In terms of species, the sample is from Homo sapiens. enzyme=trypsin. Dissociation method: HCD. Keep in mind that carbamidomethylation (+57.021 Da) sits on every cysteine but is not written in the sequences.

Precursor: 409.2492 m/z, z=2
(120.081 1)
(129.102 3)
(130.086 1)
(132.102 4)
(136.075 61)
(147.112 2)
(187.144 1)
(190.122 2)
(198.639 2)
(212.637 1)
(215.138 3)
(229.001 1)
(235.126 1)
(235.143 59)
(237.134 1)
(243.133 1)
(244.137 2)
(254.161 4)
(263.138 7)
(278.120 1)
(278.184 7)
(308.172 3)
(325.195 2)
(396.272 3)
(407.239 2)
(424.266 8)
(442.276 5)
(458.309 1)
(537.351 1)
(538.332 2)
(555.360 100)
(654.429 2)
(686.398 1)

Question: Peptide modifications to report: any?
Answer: No, none to report.

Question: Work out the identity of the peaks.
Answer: y5 at 555.360, imm(Y) at 136.075, a2 at 235.143, int. VPRA at 424.266, y5²⁺ at 278.184, b2 at 263.138, int. PR at 254.161, y1 at 132.102, y6 at 654.429, y5-NH3 at 538.332, int. PRA at 325.195, y4 at 458.309, b6 at 686.398

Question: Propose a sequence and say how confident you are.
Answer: {"YVPRAVL": "90%"}

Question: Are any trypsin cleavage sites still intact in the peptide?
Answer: 1: after R4.

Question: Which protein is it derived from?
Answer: Tubulin beta-4A chain (TUBB4A, P04350), residues 59 to 65; number of other genes with the same peptide: 4.

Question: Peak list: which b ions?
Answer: b2 and b6.